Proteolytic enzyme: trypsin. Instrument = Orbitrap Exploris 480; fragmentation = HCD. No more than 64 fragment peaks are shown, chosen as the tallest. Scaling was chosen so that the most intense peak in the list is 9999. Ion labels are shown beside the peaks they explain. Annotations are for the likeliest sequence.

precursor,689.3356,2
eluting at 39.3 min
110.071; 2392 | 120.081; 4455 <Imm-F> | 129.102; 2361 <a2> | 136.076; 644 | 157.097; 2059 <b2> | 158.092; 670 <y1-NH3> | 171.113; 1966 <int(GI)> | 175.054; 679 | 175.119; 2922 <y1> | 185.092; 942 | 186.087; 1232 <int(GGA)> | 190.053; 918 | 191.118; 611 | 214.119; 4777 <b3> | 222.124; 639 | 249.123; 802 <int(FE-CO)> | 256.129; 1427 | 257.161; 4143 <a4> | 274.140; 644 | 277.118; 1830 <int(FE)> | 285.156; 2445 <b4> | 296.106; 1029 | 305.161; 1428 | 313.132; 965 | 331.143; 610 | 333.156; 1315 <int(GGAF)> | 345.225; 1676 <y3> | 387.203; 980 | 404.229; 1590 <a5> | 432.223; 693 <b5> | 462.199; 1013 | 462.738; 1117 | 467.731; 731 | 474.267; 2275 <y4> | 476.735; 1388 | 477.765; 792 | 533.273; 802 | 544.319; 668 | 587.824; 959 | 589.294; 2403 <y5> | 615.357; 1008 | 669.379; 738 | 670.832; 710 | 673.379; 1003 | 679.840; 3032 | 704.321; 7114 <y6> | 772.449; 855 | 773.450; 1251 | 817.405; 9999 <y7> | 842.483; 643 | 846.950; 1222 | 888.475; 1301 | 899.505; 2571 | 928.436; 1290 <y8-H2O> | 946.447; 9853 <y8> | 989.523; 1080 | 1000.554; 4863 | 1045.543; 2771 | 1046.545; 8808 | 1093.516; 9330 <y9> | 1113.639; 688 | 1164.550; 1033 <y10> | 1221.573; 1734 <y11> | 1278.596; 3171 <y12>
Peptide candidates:
* VGGAFEIDDEGIR, probability 0.99
Mods: none | Elemental formula: C59H92N16O22 | Error: -0.4 ppm | Matched intensity: 61% | Backbone bonds with an ion: 11 of 12 | From protein: UDP-N-acetylglucosamine 1-carboxyvinyltransferase (murA, A0A2A2UJU6) | Residues: 278-290 | Protein's organism: Streptomyces albidoflavus | Stretches of unproven order: G11-I12